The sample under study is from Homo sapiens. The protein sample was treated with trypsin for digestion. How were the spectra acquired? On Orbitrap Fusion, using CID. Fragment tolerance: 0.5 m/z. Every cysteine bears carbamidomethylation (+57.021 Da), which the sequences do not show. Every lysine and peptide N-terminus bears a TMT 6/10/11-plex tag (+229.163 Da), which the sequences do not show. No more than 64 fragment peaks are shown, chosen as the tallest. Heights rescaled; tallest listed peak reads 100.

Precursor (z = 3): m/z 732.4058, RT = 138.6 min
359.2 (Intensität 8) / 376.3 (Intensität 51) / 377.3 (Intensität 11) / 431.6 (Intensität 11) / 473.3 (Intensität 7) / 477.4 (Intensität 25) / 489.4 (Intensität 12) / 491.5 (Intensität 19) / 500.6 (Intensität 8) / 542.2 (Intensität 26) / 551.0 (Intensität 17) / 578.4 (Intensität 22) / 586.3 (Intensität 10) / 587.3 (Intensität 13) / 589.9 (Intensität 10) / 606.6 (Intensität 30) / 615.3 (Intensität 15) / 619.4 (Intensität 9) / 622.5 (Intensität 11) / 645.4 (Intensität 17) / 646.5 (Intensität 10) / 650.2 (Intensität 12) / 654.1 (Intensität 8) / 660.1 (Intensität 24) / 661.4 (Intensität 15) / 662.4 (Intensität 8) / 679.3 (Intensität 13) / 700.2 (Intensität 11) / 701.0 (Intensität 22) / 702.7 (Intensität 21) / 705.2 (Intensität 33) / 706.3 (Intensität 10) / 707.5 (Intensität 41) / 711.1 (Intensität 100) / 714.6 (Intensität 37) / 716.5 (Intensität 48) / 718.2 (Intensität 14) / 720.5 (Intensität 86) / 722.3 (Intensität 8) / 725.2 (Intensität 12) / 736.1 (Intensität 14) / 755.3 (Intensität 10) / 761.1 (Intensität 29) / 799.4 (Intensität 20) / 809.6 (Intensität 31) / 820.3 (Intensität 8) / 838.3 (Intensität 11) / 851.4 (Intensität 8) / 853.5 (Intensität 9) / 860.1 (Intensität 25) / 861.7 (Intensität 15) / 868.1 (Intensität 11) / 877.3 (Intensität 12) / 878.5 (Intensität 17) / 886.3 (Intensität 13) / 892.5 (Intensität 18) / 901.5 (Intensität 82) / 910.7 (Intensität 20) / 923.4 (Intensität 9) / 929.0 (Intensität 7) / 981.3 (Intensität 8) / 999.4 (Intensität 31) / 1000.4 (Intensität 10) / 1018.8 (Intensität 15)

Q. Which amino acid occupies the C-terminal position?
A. Lysine, written K.

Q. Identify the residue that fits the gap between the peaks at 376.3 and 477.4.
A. The distance between the peaks is 101.1, which fits the residue mass of threonine (T), 101.0.

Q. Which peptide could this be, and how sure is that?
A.
1. QQEIASITEQLM[Oxidation]TTK (99%)

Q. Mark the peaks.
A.
y1-NH3 359.2
y1 376.3
y1 iso1 377.3
y2 477.4
b7-H2O^2 491.5
b7^2 500.6
b8^2 551.0
y3 578.4
a3 587.3
b3 or b9^2 615.3
b10^2 679.3
b11^2 736.1
b5 799.4
b12^2 809.6
b13^2 860.1
b14-H2O^2 901.5
b14^2 or y14-H2O^2 910.7

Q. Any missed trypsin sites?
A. The peptide contains none.